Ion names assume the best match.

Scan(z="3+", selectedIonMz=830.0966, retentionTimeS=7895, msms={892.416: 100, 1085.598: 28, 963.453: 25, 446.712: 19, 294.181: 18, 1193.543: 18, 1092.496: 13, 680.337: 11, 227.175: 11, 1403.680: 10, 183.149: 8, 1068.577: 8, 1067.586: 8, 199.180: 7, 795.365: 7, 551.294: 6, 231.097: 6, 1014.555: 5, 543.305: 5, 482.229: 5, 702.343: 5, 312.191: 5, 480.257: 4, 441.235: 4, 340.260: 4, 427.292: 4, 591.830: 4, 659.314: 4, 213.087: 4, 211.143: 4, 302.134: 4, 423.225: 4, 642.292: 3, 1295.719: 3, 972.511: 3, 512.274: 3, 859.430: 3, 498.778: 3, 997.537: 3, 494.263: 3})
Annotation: 183.149: internal PI-CO; 199.180: a2; 211.143: internal PI; 213.087: internal PD; 227.175: b2; 231.097: internal TE; 294.181: internal PIT-H2O; 302.134: internal TEA; 312.191: internal PIT; 340.260: b3; 427.292: b4; 441.235: internal PITE; 446.712: y8++; 480.257: y4; 482.229: y9++; 512.274: internal PITEA; 551.294: y5; 680.337: y6; 702.343: y13++; 795.365: y7; 892.416: y8; 963.453: y9; 997.537: b10-NH3; 1014.555: b10; 1067.586: b11-H2O; 1068.577: b11-NH3; 1085.598: b11; 1092.496: y10; 1193.543: y11; 1403.680: y13
First choice: ILLSPFNGTAAPITEAPDEAFASR [99%]
Mods: none | Matched intensity: 91% | Bond coverage: 13 of 23 | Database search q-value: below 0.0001 | Measured neutral mass: 2487.268 Da | Order taken from the database: P5-A10, P12-I13, F21-R24

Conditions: The sample: material: cell lysate; treatment: vehicle (DMSO); time: 4 h. The peptides come from proteins digested with trypsin. The experiment used Orbitrap Fusion as its mass spectrometer.